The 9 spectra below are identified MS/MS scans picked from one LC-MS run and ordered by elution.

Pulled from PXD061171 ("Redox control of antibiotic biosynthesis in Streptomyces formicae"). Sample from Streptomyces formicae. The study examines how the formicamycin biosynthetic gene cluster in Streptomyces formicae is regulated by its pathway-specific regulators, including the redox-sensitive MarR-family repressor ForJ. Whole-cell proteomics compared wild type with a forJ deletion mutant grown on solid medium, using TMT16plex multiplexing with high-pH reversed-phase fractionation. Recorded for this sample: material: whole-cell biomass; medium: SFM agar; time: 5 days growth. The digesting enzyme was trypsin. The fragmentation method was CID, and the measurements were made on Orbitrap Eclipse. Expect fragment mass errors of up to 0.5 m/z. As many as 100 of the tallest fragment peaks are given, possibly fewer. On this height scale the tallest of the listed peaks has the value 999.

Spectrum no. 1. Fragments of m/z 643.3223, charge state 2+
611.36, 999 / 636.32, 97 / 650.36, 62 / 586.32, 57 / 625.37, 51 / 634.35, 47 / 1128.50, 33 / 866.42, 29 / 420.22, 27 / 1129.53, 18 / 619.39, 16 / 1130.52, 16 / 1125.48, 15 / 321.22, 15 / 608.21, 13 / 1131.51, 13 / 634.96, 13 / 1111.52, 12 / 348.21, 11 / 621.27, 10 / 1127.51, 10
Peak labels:
y6	650.36
y8	866.42
b1	420.22
b3	636.32
b8	1111.52
p-H2O²⁺	634.35
ID: [TMTpro]-DTDAGSM[Oxidation]LR
Probability correct: 90%
Molecular formula: C45[13C]7H89N13[15N]2O20S; Bonds covered: 3 of 8; Neutral mass: 1284.630 Da; Residues whose order the peaks leave open: T2-D3, A4-L8

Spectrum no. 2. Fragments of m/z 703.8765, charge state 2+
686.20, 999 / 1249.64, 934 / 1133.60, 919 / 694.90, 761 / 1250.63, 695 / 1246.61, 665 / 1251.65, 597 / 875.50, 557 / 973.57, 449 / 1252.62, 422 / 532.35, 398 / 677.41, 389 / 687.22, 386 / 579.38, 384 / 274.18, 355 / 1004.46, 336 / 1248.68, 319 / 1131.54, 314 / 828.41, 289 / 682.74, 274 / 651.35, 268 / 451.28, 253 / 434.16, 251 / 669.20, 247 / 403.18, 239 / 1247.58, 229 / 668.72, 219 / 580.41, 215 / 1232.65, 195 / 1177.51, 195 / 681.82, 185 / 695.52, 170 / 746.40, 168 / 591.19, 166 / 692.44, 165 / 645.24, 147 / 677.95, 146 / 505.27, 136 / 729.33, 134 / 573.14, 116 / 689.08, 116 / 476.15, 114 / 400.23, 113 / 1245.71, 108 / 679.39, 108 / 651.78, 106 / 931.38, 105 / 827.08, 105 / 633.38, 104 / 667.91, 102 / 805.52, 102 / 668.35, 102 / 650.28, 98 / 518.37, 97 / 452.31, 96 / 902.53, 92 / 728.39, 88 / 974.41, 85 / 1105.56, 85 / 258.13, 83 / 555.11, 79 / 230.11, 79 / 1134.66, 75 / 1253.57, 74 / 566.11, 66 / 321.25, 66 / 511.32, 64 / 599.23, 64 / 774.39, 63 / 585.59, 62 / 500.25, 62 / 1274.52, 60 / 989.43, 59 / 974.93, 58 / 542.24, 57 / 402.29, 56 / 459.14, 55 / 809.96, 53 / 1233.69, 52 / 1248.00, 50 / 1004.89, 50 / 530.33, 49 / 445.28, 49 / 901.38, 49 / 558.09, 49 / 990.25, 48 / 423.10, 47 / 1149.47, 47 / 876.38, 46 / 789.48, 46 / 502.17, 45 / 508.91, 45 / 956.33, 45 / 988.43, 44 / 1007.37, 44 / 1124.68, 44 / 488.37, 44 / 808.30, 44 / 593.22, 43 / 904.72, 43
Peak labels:
y2	274.18
y3	403.18
y4	532.35
y6	774.39
y7	902.53
y8	973.57
b1	434.16
b2	505.27
b3	633.38
b4	746.40
b5	875.50
b6	1004.46
b7	1133.60
b8	1232.65
b4-H2O	728.39
b4-NH3	729.33
p-H2O²⁺	694.90
b5 isotope	876.38
y8 isotope	974.41
b7 isotope	1134.66
b8 isotope	1233.69
ID: [TMTpro]-EAQLEEEVR
Probability correct: 99%
Molecular formula: C53[13C]7H100N14[15N]2O22; Bonds covered: 8 of 8; Neutral mass: 1405.738 Da; Residues whose order the peaks leave open: none

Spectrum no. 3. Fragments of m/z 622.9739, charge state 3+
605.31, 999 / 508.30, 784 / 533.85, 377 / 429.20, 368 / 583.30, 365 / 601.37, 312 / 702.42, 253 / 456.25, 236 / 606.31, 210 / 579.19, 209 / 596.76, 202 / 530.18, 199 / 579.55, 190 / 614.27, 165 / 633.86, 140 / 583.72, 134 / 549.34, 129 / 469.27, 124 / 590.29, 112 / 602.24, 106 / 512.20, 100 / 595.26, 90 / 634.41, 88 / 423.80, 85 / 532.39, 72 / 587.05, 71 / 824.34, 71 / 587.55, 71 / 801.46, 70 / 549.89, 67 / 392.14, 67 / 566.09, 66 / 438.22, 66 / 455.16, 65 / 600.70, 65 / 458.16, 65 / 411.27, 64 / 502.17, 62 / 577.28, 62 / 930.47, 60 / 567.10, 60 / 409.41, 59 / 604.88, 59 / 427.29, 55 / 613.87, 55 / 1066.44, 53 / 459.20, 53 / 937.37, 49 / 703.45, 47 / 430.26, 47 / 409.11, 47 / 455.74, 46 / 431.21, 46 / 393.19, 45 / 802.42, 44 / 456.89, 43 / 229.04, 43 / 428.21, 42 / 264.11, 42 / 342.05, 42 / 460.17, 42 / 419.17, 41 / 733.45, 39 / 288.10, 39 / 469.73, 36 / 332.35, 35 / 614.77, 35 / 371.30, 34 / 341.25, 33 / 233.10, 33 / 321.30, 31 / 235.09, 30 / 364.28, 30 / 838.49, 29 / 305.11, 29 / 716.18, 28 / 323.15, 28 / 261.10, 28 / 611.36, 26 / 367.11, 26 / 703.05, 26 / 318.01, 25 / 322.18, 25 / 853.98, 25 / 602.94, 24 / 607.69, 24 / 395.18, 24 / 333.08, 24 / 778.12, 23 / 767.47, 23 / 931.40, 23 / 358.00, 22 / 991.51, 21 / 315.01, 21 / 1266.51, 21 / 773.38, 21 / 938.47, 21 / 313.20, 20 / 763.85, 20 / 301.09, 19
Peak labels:
y5	601.37
y6	702.42
y7	801.46
y8	930.47
b4	824.34
b5	937.37
b5²⁺	469.27
b6	1066.44
b6²⁺	533.85
b7²⁺	583.30
b8	1266.51
b8²⁺	633.86
y7 isotope	802.42
y8 isotope	931.40
b5 isotope	938.47
ID: [TMTpro]-DDEC[Carbamidomethyl]IEVTPETVR
Probability correct: 90%
Molecular formula: C71[13C]7H128N18[15N]2O30S; Bonds covered: 5 of 12; Neutral mass: 1865.900 Da; Residues whose order the peaks leave open: D1-C4, P9-R13

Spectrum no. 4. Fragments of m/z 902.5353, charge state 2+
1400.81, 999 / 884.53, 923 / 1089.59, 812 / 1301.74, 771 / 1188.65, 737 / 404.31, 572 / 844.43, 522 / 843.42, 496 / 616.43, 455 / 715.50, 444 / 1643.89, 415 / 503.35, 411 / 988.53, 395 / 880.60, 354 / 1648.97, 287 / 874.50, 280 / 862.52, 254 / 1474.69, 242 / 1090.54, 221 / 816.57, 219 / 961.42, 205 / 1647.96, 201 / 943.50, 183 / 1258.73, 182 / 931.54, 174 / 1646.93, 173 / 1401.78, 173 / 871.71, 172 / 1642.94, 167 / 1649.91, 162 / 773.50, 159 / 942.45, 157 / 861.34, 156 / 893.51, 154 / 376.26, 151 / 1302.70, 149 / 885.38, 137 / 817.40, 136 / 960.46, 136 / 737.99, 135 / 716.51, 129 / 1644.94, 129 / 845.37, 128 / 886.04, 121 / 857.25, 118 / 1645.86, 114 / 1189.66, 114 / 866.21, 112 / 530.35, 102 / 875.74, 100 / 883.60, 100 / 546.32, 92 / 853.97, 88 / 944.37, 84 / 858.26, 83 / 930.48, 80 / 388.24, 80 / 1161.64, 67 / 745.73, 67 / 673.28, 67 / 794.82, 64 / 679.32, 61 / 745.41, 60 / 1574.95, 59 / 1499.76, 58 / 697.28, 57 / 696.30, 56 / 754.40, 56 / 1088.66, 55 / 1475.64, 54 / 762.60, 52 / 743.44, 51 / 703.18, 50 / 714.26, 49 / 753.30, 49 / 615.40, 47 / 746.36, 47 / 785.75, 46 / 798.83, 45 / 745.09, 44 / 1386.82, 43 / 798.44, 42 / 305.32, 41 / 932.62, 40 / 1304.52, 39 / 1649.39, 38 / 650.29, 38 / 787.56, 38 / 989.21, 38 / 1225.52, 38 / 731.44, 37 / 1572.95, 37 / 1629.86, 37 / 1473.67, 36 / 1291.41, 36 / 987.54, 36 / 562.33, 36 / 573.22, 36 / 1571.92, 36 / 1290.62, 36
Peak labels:
y6	546.32
y10	874.50
y11	931.54
y12	988.53
y13	1089.59
y14	1188.65
y15	1301.74
y16	1400.81
b1	404.31
b2	503.35
b3	616.43
b4	715.50
b5	816.57
b7	930.48
b8	987.54
b9	1088.66
b11	1258.73
b13	1386.82
b16	1629.86
b5-H2O	798.44
a1	376.26
p-H2O²⁺	893.51
y11 isotope	932.62
y13 isotope	1090.54
y14 isotope	1189.66
y15 isotope	1302.70
y16 isotope	1401.78
ID: [TMTpro]-VVIVTGGGTGIGAATAR
Probability correct: 99%
Molecular formula: C72[13C]7H139N21[15N]2O24; Bonds covered: 12 of 16; Neutral mass: 1803.056 Da; Residues whose order the peaks leave open: G10-I11, G12-A13, A14-A16

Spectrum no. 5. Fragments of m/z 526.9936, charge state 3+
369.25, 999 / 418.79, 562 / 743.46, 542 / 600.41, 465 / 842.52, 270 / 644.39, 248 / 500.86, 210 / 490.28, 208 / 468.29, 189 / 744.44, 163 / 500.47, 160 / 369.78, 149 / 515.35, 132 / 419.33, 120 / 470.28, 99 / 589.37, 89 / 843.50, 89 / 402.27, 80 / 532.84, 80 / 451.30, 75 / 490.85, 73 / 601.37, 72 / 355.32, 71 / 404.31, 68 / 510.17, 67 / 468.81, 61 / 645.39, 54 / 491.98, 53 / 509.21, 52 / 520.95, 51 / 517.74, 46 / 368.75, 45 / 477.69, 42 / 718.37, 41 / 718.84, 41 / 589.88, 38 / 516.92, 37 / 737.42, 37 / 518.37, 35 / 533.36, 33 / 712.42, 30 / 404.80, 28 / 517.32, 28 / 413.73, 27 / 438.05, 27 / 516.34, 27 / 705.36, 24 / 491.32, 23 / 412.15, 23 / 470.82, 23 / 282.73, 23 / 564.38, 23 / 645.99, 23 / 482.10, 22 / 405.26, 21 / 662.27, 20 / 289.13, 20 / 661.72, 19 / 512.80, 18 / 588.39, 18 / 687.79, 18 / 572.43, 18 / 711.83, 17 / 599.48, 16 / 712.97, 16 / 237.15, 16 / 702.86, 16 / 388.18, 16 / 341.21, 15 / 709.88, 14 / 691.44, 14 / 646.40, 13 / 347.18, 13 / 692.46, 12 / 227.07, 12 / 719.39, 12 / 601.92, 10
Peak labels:
y2	289.13
y3	402.27
y4	515.35
y5	644.39
y6	743.46
y7	842.52
y8²⁺	490.28
b1	404.31
b3	600.41
b4	737.42
b4²⁺	369.25
b5²⁺	418.79
b6²⁺	468.29
b7²⁺	532.84
b8²⁺	589.37
b9²⁺	645.99
y4 isotope	516.34
b3 isotope	601.37
y5 isotope	645.39
y6 isotope	744.44
y7 isotope	843.50
ID: [TMTpro]-VPVHVVELINR
Probability correct: 99%
Molecular formula: C66[13C]7H124N18[15N]2O18; Bonds covered: 8 of 10; Neutral mass: 1577.959 Da; Residues whose order the peaks leave open: P2-V3, N10-R11

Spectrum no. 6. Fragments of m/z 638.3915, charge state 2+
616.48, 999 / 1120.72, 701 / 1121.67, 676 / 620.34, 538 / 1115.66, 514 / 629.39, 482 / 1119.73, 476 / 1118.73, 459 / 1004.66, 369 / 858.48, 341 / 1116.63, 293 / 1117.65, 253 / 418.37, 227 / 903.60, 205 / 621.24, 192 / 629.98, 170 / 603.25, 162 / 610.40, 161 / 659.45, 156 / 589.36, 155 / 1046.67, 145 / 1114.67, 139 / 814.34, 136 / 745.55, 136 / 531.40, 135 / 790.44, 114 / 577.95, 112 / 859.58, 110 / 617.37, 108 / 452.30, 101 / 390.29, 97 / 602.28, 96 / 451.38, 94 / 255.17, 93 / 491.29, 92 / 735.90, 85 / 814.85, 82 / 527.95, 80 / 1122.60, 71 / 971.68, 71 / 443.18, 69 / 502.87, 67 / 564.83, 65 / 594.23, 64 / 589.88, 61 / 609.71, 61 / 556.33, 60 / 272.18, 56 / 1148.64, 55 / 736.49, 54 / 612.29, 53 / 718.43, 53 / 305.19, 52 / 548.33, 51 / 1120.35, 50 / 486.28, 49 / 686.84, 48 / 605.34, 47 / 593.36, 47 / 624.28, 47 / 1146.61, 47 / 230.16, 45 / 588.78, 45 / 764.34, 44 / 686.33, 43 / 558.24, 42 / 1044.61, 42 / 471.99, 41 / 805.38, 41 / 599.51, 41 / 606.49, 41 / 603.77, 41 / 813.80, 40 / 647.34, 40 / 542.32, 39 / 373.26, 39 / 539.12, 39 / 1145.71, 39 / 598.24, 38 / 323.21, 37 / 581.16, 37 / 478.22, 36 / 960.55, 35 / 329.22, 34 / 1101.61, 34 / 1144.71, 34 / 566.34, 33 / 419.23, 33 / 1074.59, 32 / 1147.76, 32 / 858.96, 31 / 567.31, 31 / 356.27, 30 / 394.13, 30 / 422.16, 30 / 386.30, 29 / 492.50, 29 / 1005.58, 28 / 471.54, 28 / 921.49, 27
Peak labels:
y2	272.18
y3	373.26
y4	486.28
y5	617.37
y6	745.55
y7	858.48
b1	418.37
b2	531.40
b3	659.45
b4	790.44
b5	903.60
b6	1004.66
b7	1101.61
y2-NH3	255.17
y3-NH3	356.27
a1	390.29
p-H2O²⁺	629.39
b1 isotope	419.23
b6 isotope	1005.58
ID: [TMTpro]-LLQMLTPR
Probability correct: 99%
Molecular formula: C51[13C]7H103N13[15N]2O14S; Bonds covered: 7 of 7; Neutral mass: 1274.768 Da; Residues whose order the peaks leave open: none

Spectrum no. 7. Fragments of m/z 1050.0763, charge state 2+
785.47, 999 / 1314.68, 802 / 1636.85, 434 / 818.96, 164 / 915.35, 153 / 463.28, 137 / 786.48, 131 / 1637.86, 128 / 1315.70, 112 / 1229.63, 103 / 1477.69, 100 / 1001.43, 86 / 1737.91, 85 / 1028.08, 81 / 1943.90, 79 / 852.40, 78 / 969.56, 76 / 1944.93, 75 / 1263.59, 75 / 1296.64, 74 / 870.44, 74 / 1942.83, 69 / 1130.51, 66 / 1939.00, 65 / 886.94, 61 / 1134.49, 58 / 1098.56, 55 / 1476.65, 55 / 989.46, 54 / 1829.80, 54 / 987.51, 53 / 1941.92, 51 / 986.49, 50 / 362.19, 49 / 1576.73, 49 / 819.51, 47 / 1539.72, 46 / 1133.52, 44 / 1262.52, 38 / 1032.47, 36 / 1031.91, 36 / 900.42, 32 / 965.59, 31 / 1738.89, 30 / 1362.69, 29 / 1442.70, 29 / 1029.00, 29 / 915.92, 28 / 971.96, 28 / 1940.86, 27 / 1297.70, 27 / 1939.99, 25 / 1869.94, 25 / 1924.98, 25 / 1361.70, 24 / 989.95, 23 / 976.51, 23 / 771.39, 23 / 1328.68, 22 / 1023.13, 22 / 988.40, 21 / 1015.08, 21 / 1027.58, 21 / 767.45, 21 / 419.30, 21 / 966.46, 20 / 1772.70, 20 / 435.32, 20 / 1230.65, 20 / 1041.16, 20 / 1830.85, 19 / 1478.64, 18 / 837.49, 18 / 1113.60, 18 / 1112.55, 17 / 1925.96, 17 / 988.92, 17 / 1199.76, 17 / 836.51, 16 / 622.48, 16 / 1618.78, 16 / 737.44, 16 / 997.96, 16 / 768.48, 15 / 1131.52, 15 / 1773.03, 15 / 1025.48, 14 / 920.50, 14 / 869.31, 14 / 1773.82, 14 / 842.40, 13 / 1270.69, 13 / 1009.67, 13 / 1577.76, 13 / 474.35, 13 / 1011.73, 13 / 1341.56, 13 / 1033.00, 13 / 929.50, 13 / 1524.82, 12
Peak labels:
y6	785.47
y7	900.42
y8	1001.43
y9	1130.51
y10	1229.63
y11	1328.68
y12	1442.70
y13	1539.72
y14	1636.85
y14²⁺	818.96
y15	1737.91
b1	362.19
b2	463.28
b5	771.39
b6	870.44
b7	969.56
b8	1098.56
b10	1314.68
b12	1524.82
b15	1924.98
y6-H2O	767.45
b6-H2O	852.40
b10-H2O	1296.64
a2	435.32
y6 isotope	786.48
y9 isotope	1131.52
y10 isotope	1230.65
b10 isotope	1315.70
y14 isotope	1637.86
y15 isotope	1738.89
b15 isotope	1925.96
ID: [TMTpro]-GTPPNVVETDPLTWIR
Probability correct: 99%
Molecular formula: C89[13C]7H152N22[15N]2O28; Bonds covered: 12 of 15; Neutral mass: 2098.138 Da; Residues whose order the peaks leave open: P11-L12, T13-I15

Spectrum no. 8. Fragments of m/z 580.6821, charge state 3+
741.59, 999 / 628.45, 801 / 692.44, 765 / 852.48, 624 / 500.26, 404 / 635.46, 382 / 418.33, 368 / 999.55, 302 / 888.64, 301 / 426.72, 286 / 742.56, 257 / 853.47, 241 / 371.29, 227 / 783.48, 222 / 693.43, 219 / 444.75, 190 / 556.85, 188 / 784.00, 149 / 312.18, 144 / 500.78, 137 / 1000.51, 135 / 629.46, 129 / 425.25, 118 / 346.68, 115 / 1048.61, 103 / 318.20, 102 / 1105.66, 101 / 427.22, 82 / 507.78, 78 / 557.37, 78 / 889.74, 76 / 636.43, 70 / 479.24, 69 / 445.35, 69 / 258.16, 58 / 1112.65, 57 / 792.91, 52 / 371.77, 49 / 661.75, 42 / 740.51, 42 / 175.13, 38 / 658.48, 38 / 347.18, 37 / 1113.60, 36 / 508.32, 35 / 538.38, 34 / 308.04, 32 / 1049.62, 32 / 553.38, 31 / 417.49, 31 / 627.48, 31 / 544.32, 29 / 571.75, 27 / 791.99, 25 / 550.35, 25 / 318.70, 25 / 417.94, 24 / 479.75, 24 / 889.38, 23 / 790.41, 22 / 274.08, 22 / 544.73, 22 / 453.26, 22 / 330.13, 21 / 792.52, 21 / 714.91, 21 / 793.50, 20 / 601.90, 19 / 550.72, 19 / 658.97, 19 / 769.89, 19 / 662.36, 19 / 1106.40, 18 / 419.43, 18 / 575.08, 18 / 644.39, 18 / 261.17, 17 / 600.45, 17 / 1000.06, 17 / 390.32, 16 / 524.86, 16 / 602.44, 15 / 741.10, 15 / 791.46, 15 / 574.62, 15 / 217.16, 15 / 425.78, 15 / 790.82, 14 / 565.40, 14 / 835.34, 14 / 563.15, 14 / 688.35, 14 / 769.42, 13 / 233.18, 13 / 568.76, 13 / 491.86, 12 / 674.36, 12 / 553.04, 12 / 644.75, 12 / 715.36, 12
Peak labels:
y1	175.13
y2	312.18
y3	425.25
y4	538.38
y5	635.46
y5²⁺	318.20
y6	692.44
y6²⁺	346.68
y7	852.48
y7²⁺	426.72
y8	999.55
y8²⁺	500.26
y9	1112.65
y9²⁺	556.85
b1	418.33
b3	628.45
b4	741.59
b5	888.64
b6	1048.61
b7	1105.66
b7²⁺	553.38
b9²⁺	658.48
b10²⁺	714.91
b11²⁺	783.48
b7-H2O²⁺	544.32
b1 isotope	419.43
b3 isotope	629.46
y5 isotope	636.43
y6 isotope	693.43
b4 isotope	742.56
y7 isotope	853.47
b6 isotope	1049.62
y9 isotope	1113.60
ID: [TMTpro]-IPILFC[Carbamidomethyl]GPLLHR
Probability correct: 99%
Molecular formula: C76[13C]7H135N19[15N]2O17S; Bonds covered: 10 of 11; Neutral mass: 1739.024 Da; Residues whose order the peaks leave open: P2-I3

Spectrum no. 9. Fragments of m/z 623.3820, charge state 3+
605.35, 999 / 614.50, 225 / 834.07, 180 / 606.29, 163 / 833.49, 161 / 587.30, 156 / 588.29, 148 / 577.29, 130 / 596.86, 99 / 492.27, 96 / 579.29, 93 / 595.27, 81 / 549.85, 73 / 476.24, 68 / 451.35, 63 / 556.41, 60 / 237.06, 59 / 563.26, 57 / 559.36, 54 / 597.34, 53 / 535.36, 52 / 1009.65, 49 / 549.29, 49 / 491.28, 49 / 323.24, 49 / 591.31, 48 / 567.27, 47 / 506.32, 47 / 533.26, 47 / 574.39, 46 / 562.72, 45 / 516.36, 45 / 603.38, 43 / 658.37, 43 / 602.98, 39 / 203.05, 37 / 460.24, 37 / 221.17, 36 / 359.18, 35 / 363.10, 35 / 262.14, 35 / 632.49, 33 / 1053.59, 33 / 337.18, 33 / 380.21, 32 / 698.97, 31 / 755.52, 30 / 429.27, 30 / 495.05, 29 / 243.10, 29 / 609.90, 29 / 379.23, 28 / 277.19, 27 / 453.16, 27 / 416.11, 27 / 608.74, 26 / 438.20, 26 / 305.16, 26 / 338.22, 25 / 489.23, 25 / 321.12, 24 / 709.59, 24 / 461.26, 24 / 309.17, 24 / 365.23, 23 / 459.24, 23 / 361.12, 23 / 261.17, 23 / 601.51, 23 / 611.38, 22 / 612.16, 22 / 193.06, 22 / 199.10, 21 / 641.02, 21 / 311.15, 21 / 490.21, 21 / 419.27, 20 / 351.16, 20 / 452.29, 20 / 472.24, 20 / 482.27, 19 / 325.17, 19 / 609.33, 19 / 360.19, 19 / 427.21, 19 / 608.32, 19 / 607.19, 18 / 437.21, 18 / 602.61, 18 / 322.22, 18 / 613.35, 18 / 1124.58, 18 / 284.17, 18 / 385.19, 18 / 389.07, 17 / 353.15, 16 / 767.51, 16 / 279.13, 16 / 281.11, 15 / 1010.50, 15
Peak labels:
y2	203.05
y3	359.18
y5	658.37
b3	632.49
b12²⁺	833.49
b3-H2O	614.50
b9-H2O²⁺	596.86
ID: [TMTpro]-LTLPPLATVWLRPS
Probability correct: 90%
Molecular formula: C83[13C]7H147N19[15N]2O21; Bonds covered: 4 of 13; Neutral mass: 1867.124 Da; Residues whose order the peaks leave open: L1-L3, P4-V9, W10-L11, P13-S14